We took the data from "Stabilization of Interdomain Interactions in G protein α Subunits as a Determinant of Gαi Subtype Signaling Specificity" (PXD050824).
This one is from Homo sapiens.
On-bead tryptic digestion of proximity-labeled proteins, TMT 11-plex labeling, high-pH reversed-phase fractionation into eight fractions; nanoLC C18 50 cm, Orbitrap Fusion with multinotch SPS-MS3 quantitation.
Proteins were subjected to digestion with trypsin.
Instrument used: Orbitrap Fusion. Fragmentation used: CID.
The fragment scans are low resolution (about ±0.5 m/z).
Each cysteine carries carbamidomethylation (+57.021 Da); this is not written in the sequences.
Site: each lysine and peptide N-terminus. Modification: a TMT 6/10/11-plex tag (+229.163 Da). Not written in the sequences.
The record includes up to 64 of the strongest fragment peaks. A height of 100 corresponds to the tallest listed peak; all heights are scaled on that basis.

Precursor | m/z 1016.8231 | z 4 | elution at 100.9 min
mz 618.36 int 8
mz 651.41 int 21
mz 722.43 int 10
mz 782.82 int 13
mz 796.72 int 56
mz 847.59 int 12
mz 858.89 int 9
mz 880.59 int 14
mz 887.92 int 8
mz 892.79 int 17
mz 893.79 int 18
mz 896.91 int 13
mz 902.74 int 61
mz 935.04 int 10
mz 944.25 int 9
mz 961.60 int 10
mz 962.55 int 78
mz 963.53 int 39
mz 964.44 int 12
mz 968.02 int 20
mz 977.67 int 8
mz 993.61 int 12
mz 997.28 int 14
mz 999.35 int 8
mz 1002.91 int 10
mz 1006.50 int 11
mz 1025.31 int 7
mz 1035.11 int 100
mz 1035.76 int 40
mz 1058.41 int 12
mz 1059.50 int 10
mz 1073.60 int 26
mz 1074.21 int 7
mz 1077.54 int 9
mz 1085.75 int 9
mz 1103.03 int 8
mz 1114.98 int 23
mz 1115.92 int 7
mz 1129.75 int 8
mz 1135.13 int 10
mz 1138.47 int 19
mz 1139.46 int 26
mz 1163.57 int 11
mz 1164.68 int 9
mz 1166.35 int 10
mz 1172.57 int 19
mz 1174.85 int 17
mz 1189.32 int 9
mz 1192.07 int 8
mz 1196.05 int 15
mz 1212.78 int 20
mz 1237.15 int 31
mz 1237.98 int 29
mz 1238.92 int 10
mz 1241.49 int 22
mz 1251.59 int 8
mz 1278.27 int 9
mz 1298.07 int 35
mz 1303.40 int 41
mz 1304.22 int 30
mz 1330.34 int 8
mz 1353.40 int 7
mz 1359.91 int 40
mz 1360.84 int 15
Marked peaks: b4 = 618.36 | y4 = 651.41 | y5 = 722.43 | b11^2 = 796.72 | b6 = 847.59 | b13^2 = 880.59 | y7 = 892.79 | b20^3 = 902.74 | b7 = 962.55 | b7 iso1 = 963.53 | y8 = 993.61 | y24^3 = 997.28 | y25^3 = 1035.11 | y26^3 = 1073.60 | y18^2 = 1103.03 | y10 = 1163.57 | y10 iso1 = 1164.68 | b19^2 = 1174.85 | y21^2 = 1237.15 | b20^2 = 1353.40 | y12 = 1359.91 | y12 iso1 = 1360.84
Peptide call: LSSTTQN(+0.98)NTGKPATSSANQKPVGLTGLATSSK [possible, 55%] / LSSTTQNN(+0.98)TGKPATSSANQKPVGLTGLATSSK [unlikely, 30%] / LSSTTQ(+0.98)NNTGKPATSSANQKPVGLTGLATSSK [unlikely, 5%]
Source protein: Integrator complex subunit 12 (INTS12, Q96CB8)
Location: 310-341
Organism: Homo sapiens
Observed mass: 4063.263 Da